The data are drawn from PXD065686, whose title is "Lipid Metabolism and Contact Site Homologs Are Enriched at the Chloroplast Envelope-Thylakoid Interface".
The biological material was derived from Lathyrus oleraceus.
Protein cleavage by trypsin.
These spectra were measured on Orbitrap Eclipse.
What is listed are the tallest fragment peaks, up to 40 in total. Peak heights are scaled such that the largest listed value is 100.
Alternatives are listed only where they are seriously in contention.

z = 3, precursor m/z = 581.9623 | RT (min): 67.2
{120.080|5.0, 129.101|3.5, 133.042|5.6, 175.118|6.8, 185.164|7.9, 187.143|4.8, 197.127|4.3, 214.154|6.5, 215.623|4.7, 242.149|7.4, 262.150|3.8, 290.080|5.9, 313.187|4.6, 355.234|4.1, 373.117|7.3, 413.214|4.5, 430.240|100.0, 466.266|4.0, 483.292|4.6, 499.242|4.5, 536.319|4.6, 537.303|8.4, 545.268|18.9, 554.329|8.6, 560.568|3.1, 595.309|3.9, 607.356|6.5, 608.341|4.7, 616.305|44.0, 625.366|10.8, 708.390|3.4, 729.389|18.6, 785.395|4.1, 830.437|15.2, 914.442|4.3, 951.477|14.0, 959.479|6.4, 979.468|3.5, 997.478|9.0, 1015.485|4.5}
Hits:
* QILQAAC[Carbamidomethyl]ETLADPASR (0.99)
Mods: carbamidomethylation on C7
Mass error: +1.7 ppm
Bond coverage: 13 of 15
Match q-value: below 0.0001
Protein: ARC6 IMS domain-containing protein (KIW84_060142, A0A9D4W021)
Observed mass: 1742.865 Da
Stretches of unproven order: Q1-I2, P13-A14
Identified fragments: {"430.24": "y4", "616.31": "y6", "545.27": "y5", "729.39": "y7", "830.44": "y8", "625.37": "b6", "997.48": "b9-H2O", "554.33": "b5", "537.30": "b5-NH3", "242.15": "b2", "175.12": "y1", "607.36": "b6-H2O", "214.15": "a2", "959.48": "y9", "290.08": "internal C[Carbamidomethyl]E", "133.04": "C(cam) immonium", "608.34": "b6-NH3", "215.62": "y4^2+", "536.32": "b5-H2O", "313.19": "internal LQA", "483.29": "b4", "413.21": "y4-NH3", "1015.49": "b9", "914.44": "b8", "355.23": "b3", "785.40": "b7", "466.27": "b4-NH3", "262.15": "y2"}